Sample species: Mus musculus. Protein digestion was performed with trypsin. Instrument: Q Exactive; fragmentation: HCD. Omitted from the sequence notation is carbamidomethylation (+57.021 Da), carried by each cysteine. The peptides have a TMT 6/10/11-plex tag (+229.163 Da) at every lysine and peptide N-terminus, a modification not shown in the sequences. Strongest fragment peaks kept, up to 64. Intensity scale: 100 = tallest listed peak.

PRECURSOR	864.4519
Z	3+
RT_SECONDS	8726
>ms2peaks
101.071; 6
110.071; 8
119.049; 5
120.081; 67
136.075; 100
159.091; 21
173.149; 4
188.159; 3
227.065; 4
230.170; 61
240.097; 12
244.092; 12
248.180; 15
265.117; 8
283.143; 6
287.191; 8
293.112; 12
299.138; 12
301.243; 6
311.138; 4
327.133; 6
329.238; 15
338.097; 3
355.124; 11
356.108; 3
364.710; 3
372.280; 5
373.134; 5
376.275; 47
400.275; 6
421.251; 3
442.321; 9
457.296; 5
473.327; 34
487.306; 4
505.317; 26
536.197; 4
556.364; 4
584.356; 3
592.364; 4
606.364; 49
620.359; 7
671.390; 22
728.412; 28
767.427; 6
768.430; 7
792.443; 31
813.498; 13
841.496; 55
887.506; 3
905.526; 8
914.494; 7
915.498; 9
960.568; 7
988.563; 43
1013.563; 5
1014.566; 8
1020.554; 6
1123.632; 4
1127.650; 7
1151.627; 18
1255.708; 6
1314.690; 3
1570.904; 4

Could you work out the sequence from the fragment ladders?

Since the precursor at m/z 864.4519 has charge 3+, its neutral mass is 2590.334 Da.

From a start of water plus a proton (19.018), the y ions read from the C-terminal end:
y1 376.275: +357.257 = K(+229.16)
y2 505.317: +129.042 = E
y3 606.364: +101.047 = T
y4 792.443: +186.079 = W
y5 905.526: +113.083 = L/I
y6 1020.554: +115.028 = D
The whole peptide (MH+) lies 1570.79 above the last y ion, matching a gap of unknown composition

b fragments, read from the N-terminus, starting with one proton (1.007):
b1 329.238: +328.231 = V with the terminal +229.16
b2 442.321: +113.083 = L/I
b3 556.364: +114.043 = N
b4 671.390: +115.026 = D
b5 728.412: +57.022 = G
b6 841.496: +113.084 = L/I
b7 988.563: +147.067 = F
b8 1151.627: +163.064 = Y
b9 1314.690: +163.063 = Y

Between the cleavages of b 1314.690 and y 1020.554, by the precursor mass: 257.10 = maybe A + W, or E + Q; order not shown

From these steps alone: VLNDGLFYY(257.10 Da)DLWTEK. Any L could be I.

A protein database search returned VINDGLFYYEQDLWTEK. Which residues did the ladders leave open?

EQ weighs 257.101, for the gap of 257.10.
The peptide's calculated mass is 2590.336 Da.

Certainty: very strong
Assignments: immonium Y = 136.075; immonium F = 120.081; cleaved tag = 230.170; b6 = 841.496; y3 = 606.364; y1 = 376.275; b7 = 988.563; y4 = 792.443; b5 = 728.412; y2 = 505.317; b4 = 671.390; immonium W = 159.091; b8 = 1151.627; b1 = 329.238; a6 = 813.498; int YE = 293.112; int YY-CO = 299.138; int QD = 244.092; int EQD-H2O = 355.124; b2 = 442.321; y5 = 905.526; int YE-CO = 265.117; a7 = 960.568; y6 = 1020.554; int YY = 327.133; int FY-CO = 283.143; a1 = 301.243; immonium Q = 101.071; int EQD = 373.134; int YEQD = 536.197; b3 = 556.364; int FY = 311.138; a8 = 1123.632; y2-H2O = 487.306; b9 = 1314.690
Probably co-isolated: GIGYFFVLQPK (2+), giving b2 = 400.275; b3 = 457.296; y2 = 473.327; b4 = 620.359; b5 = 767.427; b6 = 914.494; b7 = 1013.563